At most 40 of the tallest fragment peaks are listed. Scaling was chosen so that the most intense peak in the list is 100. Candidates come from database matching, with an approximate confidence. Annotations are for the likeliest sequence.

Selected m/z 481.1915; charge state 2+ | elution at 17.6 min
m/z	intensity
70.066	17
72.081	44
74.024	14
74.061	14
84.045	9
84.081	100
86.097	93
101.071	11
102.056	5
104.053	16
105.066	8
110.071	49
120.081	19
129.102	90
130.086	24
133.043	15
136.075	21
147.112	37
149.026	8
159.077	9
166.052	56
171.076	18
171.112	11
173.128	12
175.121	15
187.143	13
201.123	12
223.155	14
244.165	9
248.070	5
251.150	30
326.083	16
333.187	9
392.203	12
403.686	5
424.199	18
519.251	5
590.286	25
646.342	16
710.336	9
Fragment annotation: 166.052: y1, 326.083: y2, 102.056: y1-CH4SO, 74.061: immonium T, 84.081: immonium K-NH3, 104.053: immonium M, 120.081: immonium F, 133.043: immonium C(cam)
Proposed sequence: KGDTFSC[Carbamidomethyl]M[Oxidation]
Confidence: 45%
Lower-ranked matches: another sequence or form, 55%
Precursor neutral mass: 960.368 Da

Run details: The study compares short-read, long-read and hybrid metagenomic assemblies for gene and protein prediction. For one human fecal sample from a healthy volunteer, metatranscriptomic and metaproteomic data were used to check the metagenome-based protein predictions. The single metaproteomic run is searched against the predicted protein databases. Sample conditions: organism: human gut metagenome; material: feces; clinical group: healthy; extract: protein fraction from sequential DNA/RNA/protein extraction, in-gel tryptic digest. Proteolysis: trypsin. The measurements were made on Q Exactive HF.